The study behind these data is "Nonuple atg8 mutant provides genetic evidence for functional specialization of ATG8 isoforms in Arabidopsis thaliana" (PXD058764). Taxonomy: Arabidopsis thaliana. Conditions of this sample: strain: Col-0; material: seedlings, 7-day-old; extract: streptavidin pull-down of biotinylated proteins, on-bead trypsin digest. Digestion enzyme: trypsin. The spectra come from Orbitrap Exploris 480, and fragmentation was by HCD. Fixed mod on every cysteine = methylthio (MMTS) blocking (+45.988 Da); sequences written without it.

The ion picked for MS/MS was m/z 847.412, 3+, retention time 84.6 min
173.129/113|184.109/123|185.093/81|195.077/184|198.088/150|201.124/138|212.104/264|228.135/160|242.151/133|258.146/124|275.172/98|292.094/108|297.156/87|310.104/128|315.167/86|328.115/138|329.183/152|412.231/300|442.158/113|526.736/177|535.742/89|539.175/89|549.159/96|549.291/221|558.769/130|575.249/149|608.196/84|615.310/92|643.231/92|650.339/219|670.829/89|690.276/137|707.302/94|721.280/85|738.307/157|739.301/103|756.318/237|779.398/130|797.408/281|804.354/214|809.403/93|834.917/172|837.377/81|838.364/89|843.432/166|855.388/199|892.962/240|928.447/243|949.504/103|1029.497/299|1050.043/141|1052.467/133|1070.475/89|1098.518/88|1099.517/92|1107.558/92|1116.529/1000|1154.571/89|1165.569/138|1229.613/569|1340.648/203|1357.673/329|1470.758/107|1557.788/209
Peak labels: y2 +QK = 275.17, y3 +H = 412.23, y4 +H = 549.29, y5 +T = 650.34, y6 +F = 797.41, y7 +M = 928.45, y8 +T = 1029.50, y9 +S = 1116.53, y9++ = 558.77, y10 +I = 1229.61, y10++ = 615.31, y11 +Q = 1357.67, y12 +L = 1470.76, y13 +S = 1557.79, y13++ = 779.40, y14++ +Q = 843.43, y15++ +V = 892.96, y16++ +I = 949.50, y19++ +GGS = 1050.04, y20++ +D = 1107.56, y22+++ +PD = 809.40, b2 +NP = 212.10, b4 +DD = 442.16, b7 +GGS = 643.23, b8 +I = 756.32, b9 +V = 855.39, b11 +QS = 1070.48, y2-NH3 = 258.15, y9-H2O = 1098.52, y11-NH3 = 1340.65, y11-NH3++ = 670.83, y14-NH3++ = 834.92, b2-NH3 = 195.08, b3-NH3 = 310.10, b6-NH3 = 539.18, b8-H2O = 738.31, b9-H2O = 837.38, b9-NH3 = 838.36, b11-H2O = 1052.47, a2 = 184.11, int SI-CO = 173.13, int SI = 201.12, int VQ = 228.14, int LQ = 242.15, int VQS-H2O = 297.16, int VQS = 315.17, int PDD = 328.12, int QSL = 329.18, y9-H2O 13C = 1099.52
Candidate: NPDDGGSIVQSLQISTMFTHHQK, near certain, 99%
Mods: none
Monoisotopic mass: 2539.2125 Da
Share of listed intensity explained: 83%
Measured neutral mass: 2539.214 Da
Stretches of unproven order: G5-S7, Q22-K23